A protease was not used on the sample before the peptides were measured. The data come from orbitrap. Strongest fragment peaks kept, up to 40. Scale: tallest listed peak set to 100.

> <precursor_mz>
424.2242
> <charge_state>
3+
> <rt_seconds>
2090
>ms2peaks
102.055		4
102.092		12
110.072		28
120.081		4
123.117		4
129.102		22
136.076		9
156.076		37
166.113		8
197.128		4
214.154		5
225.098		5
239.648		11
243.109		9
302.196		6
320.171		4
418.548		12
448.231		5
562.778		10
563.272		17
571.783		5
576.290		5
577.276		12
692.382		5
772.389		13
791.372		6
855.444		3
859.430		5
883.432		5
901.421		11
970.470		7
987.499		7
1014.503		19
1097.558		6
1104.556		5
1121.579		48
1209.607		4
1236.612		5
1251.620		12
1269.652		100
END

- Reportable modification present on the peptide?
  No modification to report.

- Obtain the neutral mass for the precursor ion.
  1269.651 Da = 3 × (m/z − 1.00728).

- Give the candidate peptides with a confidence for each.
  {"KQIEERMLSH": 0.99}

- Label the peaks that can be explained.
  102.06: imm(E), 110.07: imm(H), 120.08: b2-H2O++, 156.08: y1, 225.10: y2-H2O, 243.11: y2, 418.55: precursor-NH3+++, 562.78: y9-H2O++, 563.27: y9-NH3++, 571.78: y9++, 901.42: y7, 1014.50: y8
Likely also present: RYQEVDRRF/3 at m/z 423.56, with 320.17: b2, 448.23: b3, 577.28: b4, 692.38: y5, 791.37: b6